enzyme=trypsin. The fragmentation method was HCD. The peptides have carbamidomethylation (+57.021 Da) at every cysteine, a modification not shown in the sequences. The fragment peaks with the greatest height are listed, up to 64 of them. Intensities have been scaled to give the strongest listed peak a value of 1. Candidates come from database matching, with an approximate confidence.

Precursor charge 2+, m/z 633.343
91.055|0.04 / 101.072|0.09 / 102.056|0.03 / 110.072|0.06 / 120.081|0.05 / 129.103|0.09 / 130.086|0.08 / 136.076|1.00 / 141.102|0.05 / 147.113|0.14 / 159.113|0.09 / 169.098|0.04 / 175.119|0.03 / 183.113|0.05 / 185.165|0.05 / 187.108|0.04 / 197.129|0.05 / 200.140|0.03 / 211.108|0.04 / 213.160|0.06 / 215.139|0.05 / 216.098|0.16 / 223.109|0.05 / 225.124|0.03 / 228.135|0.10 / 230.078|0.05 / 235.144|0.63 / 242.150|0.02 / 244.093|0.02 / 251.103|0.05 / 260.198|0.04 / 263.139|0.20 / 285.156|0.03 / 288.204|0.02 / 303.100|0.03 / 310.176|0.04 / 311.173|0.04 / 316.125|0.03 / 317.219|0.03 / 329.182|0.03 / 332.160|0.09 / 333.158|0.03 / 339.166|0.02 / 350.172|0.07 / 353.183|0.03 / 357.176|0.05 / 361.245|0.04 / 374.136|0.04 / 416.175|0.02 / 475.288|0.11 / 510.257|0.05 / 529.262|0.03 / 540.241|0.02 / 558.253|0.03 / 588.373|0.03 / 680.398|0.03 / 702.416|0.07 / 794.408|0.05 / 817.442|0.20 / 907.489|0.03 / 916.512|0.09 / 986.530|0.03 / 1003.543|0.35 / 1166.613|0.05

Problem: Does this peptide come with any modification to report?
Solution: The answer is no.

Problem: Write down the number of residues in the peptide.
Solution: Peptide length = 11 residues.

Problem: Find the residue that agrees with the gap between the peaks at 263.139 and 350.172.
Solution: Gap 87.033: serine (S), residue mass 87.032.

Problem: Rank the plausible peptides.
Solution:
* VYSVDNINTIK (almost certain)

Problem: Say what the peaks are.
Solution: 147.113 y1; 260.198 y2; 361.245 y3; 475.288 y4; 588.373 y5; 702.416 y6; 817.442 y7; 916.512 y8; 1003.543 y9; 1166.613 y10; 263.139 b2; 350.172 b3; 129.103 y1-H2O; 130.086 y1-NH3; 332.160 b3-H2O; 235.144 a2; 159.113 internal-SV-CO; 169.098 internal-SV-H2O; 187.108 internal-SV; 197.129 internal-TI-H2O; 200.140 internal-NI-CO; 215.139 internal-TI; 216.098 internal-NT; 223.109 internal-YS-CO; 228.135 internal-NI; 230.078 internal-DN; 251.103 internal-YS; 311.173 internal-INT-H2O; 329.182 internal-INT; 416.175 internal-SVDN; 136.076 immonium Y

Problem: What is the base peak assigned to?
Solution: m/z 136.076 is labelled immonium Y, which refers to the immonium ion of tyrosine.